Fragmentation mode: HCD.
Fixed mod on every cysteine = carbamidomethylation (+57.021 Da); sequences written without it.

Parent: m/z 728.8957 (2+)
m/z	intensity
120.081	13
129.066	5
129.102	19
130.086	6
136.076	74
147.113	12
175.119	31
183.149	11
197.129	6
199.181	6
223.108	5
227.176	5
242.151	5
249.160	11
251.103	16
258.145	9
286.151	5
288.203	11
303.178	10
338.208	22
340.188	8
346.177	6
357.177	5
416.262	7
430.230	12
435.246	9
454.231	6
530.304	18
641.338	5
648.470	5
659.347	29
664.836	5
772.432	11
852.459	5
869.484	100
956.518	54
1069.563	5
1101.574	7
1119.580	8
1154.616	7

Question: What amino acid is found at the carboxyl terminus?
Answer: Arginine, written R.

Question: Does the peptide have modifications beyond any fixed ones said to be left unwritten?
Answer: Yes, it carries cyclisation to pyroglutamate on the N-terminus.

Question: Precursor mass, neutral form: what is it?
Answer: 1455.777 Da, i.e. (m/z − 1.00728) × 2.

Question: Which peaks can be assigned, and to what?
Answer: 175.119 y1 | 303.178 y2 | 416.262 y3 | 530.304 y4 | 659.347 y5 | 772.432 y6 | 869.484 y7 | 435.246 y7²⁺ | 956.518 y8 | 1119.580 y9 | 338.208 b3 | 1154.616 b10 | 286.151 y2-NH3 | 641.338 y5-H2O | 852.459 y7-NH3 | 1101.574 y9-H2O | 197.129 a2 | 199.181 int. LL-CO | 223.108 int. YS-CO | 227.176 int. LL | 242.151 int. IQ | 251.103 int. YS | 340.188 int. PIE | 357.177 int. IEN | 454.231 int. PIEN | 136.076 immonium Y

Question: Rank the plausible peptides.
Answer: (pyro)-QLLYSPIENIQR (confidence 99%)